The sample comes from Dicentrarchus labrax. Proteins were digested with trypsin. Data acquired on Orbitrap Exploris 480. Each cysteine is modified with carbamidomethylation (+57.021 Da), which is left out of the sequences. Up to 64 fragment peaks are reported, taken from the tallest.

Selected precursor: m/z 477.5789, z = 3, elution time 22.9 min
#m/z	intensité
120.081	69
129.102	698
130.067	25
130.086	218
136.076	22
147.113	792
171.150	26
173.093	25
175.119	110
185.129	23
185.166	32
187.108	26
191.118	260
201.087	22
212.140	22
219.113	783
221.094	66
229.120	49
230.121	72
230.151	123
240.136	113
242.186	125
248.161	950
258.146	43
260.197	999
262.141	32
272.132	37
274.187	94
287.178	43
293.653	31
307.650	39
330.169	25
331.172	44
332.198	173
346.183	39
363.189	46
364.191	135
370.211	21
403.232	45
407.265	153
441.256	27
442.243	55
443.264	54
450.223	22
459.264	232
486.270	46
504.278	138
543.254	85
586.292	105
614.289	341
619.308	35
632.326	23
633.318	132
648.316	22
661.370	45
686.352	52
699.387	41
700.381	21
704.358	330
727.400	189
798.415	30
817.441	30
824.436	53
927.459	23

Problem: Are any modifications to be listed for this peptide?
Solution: Yes, this peptide has deamidation on Q8.

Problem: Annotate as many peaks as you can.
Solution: 175.119 [y1 +R], 274.187 [y2 +V], 403.232 [y3 +E], 504.278 [y4 +T], 633.318 [y5 +Q[Deamidated]], 704.358 [y6 +A], 817.441 [y7 +I], 543.254 [b4], 272.132 [b4(2+)], 614.289 [b5 +A], 307.650 [b5(2+)], 364.191 [b6(2+) +I], 798.415 [b7 +A], 927.459 [b8 +Q[Deamidated]], 486.270 [y4-H2O], 686.352 [y6-H2O], 586.292 [a5]

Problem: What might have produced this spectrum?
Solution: EREQAIAQ[Deamidated]TEVR
Assignment confidence: 0.99
Other possibilities: none

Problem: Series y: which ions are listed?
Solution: y1, y2, y3, y4, y5, y6 and y7.